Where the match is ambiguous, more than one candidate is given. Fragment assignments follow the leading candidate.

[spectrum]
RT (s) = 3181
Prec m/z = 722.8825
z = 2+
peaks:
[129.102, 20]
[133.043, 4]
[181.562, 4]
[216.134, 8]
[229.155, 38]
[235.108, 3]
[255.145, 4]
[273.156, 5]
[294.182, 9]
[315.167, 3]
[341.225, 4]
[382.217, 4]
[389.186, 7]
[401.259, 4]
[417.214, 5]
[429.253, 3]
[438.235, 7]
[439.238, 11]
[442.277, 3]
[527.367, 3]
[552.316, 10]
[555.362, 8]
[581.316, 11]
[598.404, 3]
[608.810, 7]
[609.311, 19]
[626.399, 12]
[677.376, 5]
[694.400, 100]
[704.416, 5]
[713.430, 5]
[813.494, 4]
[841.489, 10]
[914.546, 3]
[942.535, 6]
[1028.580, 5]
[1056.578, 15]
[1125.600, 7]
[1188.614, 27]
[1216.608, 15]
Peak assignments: {"y2 +PL": 229.155, "y3 +C[+57.0215]": 389.186, "b4": 442.277, "b5 +I": 555.362, "b6 +A": 626.399, "b7 +S": 713.430, "b8 +Q": 841.489, "b9 +T": 942.535, "b10 +N": 1056.578, "b11 +C[+57.0215]": 1216.608, "b11++": 608.810, "a5": 527.367, "a6": 598.404, "a8": 813.494, "a9": 914.546, "a10": 1028.580, "a11": 1188.614, "imm. C(cam)": 133.043}
Rank 1: RAITIASQTNC[+57.0215]PL, high, 99%
PTMs: carbamidomethylation on C11
Chemical formula: C60H105N19O20S
Calculated monoisotopic mass: 1443.7504 Da
Bond coverage: 8 of 12
Protein: Dihydropyrimidinase-related protein 3 (DPYSL3, Q14195)
Location: 238-250
Neutral mass: 1443.750 Da
Order not shown by the fragments: R1-T4, P12-L13

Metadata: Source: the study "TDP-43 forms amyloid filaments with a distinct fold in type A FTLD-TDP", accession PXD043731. The specimen is from Homo sapiens. Proteolysis was carried out with chymotrypsin. Spectra were acquired by HCD fragmentation; the instrument was Orbitrap Eclipse.